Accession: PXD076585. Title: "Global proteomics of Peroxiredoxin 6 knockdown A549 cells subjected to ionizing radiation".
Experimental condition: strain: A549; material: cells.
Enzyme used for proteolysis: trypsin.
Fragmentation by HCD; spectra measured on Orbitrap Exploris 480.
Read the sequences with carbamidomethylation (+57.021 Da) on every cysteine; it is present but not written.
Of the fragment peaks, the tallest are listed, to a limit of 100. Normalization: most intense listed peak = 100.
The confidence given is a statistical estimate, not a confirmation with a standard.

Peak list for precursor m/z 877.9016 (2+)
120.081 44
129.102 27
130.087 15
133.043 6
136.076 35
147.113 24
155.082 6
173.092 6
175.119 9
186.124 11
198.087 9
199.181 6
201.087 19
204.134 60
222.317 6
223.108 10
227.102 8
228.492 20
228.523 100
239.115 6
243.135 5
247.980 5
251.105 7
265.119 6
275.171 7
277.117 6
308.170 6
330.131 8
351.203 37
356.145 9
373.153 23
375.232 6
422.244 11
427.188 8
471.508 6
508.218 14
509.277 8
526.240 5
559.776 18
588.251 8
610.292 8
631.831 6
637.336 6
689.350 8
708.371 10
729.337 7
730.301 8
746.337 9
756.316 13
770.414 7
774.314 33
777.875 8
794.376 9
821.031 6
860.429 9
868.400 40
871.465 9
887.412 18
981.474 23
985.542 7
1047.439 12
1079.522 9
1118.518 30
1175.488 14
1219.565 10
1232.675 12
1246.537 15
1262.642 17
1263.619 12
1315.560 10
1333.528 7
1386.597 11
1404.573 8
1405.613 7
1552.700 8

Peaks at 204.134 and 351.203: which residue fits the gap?
The match is phenylalanine (F): gap 147.069, residue mass 147.068.

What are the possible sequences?
[Gln->pyro-Glu]-QFNYTHICAGASAFGK
Estimated confidence: near certain
Alternative assignments: n/a

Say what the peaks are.
120.081 [Imm-F], 129.102 [y1-H2O+], 130.087 [y1-NH3+], 133.043 [Imm-C(cam)], 136.076 [Imm-Y], 147.113 [y1+], 186.124 [y2-H2O+], 204.134 [y2+], 239.115 [int TH], 265.119 [int YT], 351.203 [y3+], 373.153 [b3+], 422.244 [y4+], 509.277 [y5+], 559.776 [y11++], 588.251 [b10++], 610.292 [y12++], 637.336 [y7+], 708.371 [y8+], 756.316 [b6-H2O+], 774.314 [b6+], 868.400 [y9+], 887.412 [b7+], 981.474 [y10+], 1047.439 [b8+], 1175.488 [b10+], 1219.565 [y12+], 1246.537 [b11+], 1315.560 [b12-H2O+], 1386.597 [b13-H2O+], 1404.573 [b13+]

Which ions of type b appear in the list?
b3, b6, b7, b8, b10, b11 and b13.

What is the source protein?
Electron transfer flavoprotein subunit alpha, mitochondrial (ETFA, P13804), residues 102 to 117.